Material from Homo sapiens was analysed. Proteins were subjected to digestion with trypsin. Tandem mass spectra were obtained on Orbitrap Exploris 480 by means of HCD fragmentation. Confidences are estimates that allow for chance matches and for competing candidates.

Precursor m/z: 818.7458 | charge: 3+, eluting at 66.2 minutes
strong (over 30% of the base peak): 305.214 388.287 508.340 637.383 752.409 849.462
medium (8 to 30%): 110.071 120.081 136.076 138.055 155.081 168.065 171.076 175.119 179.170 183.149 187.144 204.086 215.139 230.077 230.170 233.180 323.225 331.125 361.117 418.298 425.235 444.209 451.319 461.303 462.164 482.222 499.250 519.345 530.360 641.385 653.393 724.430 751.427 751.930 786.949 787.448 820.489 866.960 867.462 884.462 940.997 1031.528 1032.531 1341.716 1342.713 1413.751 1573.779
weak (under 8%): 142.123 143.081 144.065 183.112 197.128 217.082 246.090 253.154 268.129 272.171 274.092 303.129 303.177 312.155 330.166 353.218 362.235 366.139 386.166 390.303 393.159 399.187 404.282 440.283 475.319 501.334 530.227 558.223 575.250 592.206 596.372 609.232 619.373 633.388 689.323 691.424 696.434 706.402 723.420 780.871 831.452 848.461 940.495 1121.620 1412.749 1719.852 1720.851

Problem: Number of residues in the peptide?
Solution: Residues: 16.

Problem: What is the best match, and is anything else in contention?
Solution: ITDNMFC[Carbamidomethyl]AGYK[TMTpro]PDEGK[TMTpro]
Chance of being right: 0.99
Runners-up: n/a

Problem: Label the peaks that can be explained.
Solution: 451.319 is y1, 508.340 is y2, 637.383 is y3, 752.409 is y4, 849.462 is y5, 425.235 is y5²⁺, 641.385 is y6²⁺, 751.427 is y8²⁺, 786.949 is y9²⁺, 866.960 is y10²⁺, 940.495 is y11²⁺, 215.139 is b2, 330.166 is b3, 444.209 is b4, 575.250 is b5, 619.373 is y3-H2O, 831.452 is y5-H2O, 197.128 is b2-H2O, 312.155 is b3-H2O, 558.223 is b5-NH3, 187.144 is a2, 331.125 is int TDN, 361.117 is int DNM, 393.159 is int NMF, 462.164 is int TDNM, 653.393 is int GYK[TMTpro], 724.430 is int AGYK[TMTpro], 120.081 is immonium F, 136.076 is immonium Y, 305.214 is intact tag, 751.930 is y8²⁺ isotope, 787.448 is y9²⁺ isotope

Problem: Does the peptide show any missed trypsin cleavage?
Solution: None.